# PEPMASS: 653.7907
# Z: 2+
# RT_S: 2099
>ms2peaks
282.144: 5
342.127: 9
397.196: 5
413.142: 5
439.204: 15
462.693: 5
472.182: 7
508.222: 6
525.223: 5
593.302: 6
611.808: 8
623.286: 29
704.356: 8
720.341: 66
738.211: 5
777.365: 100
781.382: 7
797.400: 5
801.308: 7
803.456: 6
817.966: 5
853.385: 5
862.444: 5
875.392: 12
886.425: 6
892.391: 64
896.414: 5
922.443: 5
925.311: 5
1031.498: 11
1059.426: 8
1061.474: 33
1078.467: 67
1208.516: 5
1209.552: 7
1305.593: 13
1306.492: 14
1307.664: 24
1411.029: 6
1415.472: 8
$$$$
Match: VEWDGPPSPHW, very high
Calculated monoisotopic mass: 1305.5778 Da | Precursor mass error: -8.4 ppm | Organism: Homo sapiens | Observed mass: 1305.567 Da
Fragment assignments:
282.144  internal PPS
439.204  y3
508.222  y4-H2O
623.286  y5
720.341  y6
777.365  y7
892.391  y8
1078.467  y9

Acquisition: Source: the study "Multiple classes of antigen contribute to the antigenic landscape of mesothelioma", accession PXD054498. The sample derives from Homo sapiens. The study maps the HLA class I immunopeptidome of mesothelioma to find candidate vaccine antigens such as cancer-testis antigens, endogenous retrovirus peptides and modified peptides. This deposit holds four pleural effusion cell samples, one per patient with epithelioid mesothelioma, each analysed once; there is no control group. Pleural effusion cells lysed; HLA class I complexes immunoprecipitated with W6/32 on Protein A resin, eluted with 10% acetic acid, filtered through a 5 kDa cutoff; Evosep One Whisper 20 SPD, timsTOF Pro 2 DDA with iRT peptides. Experimental condition: material: pleural effusion cells; clinical group: epithelioid malignant pleural mesothelioma; extract: HLA class I peptides (W6/32 immunoprecipitation). The peptides were not produced by a protease digestion step. MS instrument: Bruker Daltonics timsTOF series.